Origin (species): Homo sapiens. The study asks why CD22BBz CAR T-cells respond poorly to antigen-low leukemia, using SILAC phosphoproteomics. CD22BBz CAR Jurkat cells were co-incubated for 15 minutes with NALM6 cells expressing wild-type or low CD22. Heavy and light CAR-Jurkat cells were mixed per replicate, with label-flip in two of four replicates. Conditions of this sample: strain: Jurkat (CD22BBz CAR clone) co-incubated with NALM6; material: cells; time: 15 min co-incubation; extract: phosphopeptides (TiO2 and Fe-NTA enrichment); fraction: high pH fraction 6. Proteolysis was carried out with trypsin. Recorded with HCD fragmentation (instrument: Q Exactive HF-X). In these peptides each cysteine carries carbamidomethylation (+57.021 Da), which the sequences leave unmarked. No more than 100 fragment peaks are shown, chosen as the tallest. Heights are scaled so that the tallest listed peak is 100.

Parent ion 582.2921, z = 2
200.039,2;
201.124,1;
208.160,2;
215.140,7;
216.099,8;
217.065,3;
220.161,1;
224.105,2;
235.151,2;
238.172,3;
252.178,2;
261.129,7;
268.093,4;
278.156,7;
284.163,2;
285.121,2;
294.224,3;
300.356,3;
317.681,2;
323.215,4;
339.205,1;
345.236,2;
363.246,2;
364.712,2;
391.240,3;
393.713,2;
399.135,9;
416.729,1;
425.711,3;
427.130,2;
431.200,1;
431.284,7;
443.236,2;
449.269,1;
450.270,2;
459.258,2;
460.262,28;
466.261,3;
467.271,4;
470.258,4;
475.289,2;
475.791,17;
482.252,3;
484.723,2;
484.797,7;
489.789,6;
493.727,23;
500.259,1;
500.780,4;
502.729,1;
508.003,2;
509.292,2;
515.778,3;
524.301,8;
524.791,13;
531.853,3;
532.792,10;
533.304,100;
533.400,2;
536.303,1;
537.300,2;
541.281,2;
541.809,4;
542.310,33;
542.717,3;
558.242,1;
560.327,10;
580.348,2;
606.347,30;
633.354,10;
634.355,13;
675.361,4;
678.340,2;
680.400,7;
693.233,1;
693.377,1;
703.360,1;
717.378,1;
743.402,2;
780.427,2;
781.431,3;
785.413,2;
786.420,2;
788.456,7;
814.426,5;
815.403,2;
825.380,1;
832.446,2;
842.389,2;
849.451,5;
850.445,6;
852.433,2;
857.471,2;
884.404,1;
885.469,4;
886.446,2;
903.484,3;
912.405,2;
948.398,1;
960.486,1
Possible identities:
- DR(+6)LS(ph)PWAAR(+6): almost certain
Modified residues: a heavy SILAC label on R2, phosphorylation on S4 and a heavy SILAC label on R9 | Molecular formula: C35[13C]12H75N16O16P | Theoretical neutral mass: 1162.5687 Da | Cleavages seen: 6 of 8 | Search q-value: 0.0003 | Protein: Centrosomal protein of 128 kDa (CEP128, Q6ZU80) | Residues whose order the peaks leave open: D1-R2, A8-R9
Annotated peaks:
mz,ion
533.304,parent-H3PO4^2
606.347,y5
460.262,b4-H3PO4
475.791,y8-H3PO4^2
261.129,b2-NH3
788.456,y7-H3PO4
278.156,b2
814.426,b7-H3PO4
675.361,y6-H3PO4
885.469,b8-H3PO4
323.215,y3
515.778,y8-H2O^2
391.240,b3
235.151,y2-NH3
252.178,y2
509.292,y4
743.402,b6-H3PO4
363.246,a3
912.405,b7
443.236,b8-H3PO4^2
558.242,b4